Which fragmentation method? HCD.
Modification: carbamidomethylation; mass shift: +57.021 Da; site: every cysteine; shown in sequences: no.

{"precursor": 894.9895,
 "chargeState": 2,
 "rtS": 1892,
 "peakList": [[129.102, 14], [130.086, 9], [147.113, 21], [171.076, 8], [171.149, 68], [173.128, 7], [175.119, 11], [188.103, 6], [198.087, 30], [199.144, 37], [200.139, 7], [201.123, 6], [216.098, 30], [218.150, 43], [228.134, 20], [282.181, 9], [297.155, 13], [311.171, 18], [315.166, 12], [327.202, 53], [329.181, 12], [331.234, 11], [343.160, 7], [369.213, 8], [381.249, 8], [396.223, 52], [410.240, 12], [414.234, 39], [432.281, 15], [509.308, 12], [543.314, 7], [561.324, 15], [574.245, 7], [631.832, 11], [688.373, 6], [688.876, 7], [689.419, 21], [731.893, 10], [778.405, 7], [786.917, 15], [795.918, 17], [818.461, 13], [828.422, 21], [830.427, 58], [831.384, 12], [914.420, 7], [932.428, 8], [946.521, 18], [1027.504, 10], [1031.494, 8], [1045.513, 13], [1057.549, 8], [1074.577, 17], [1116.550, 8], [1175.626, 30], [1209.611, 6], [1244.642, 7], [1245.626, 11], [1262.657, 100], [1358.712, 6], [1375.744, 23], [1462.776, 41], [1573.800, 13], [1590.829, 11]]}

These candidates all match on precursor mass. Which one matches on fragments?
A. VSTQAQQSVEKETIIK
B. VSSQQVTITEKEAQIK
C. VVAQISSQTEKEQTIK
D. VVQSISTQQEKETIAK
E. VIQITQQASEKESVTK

D, namely VVQSISTQQEKETIAK.

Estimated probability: 0.99
Fragment assignments: 147.113 y1+, 218.150 y2+, 331.234 y3+, 432.281 y4+, 561.324 y5+, 689.419 y6+, 818.461 y7+, 946.521 y8+, 1074.577 y9+, 1175.626 y10+, 1262.657 y11+, 631.832 y11++, 1375.744 y12+, 688.373 y12++, 1462.776 y13+, 731.893 y13++, 1590.829 y14+, 795.918 y14++, 199.144 b2+, 327.202 b3+, 414.234 b4+, 129.102 y1-H2O+, 130.086 y1-NH3+, 200.139 y2-H2O+, 201.123 y2-NH3+, 543.314 y5-H2O+, 1057.549 y9-NH3+, 1244.642 y11-H2O+, 1245.626 y11-NH3+, 1358.712 y12-NH3+, 1573.800 y14-NH3+, 786.917 y14-H2O++, 396.223 b4-H2O+, 509.308 b5-H2O+, 171.149 a2+, 188.103 int QS-CO, 198.087 int QS-H2O, 216.098 int QS, 228.134 int VQ, 297.155 int VQS-H2O, 311.171 int QSI-H2O, 315.166 int VQS, 329.181 int QSI, 688.876 y12++ isotope